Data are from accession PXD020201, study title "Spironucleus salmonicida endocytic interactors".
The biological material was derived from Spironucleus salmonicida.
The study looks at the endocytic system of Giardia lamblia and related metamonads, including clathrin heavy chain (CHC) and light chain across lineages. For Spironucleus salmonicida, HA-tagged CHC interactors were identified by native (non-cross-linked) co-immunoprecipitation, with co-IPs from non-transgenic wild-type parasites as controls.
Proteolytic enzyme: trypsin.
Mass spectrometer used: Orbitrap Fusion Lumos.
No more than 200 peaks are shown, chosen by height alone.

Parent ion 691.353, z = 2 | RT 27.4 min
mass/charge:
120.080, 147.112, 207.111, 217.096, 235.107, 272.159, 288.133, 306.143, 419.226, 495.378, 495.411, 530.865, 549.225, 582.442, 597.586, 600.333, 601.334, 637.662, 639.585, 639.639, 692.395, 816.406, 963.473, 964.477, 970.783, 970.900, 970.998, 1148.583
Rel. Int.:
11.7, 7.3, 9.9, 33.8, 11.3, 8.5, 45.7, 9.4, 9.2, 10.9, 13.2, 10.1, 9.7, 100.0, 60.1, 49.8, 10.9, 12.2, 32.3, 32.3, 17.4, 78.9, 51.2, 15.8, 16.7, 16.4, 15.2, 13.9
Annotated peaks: 147.112 y1 +K | 600.333 y5 | 816.406 y7 +SE | 963.473 y8 +F | 235.107 b2 +FS | 306.143 b3 +A | 419.226 b4 +L | 217.096 b2-H2O | 288.133 b3-H2O | 207.111 a2 | 272.159 internal SAL | 120.080 imm F | 601.334 y5+i | 964.477 y8+i
First choice: FSALFSEPEVQK (prob. 0.99)
PTMs: none
Calculated monoisotopic mass: 1380.6925 Da
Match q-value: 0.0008
Species: Spironucleus salmonicida
Neutral mass: 1380.691 Da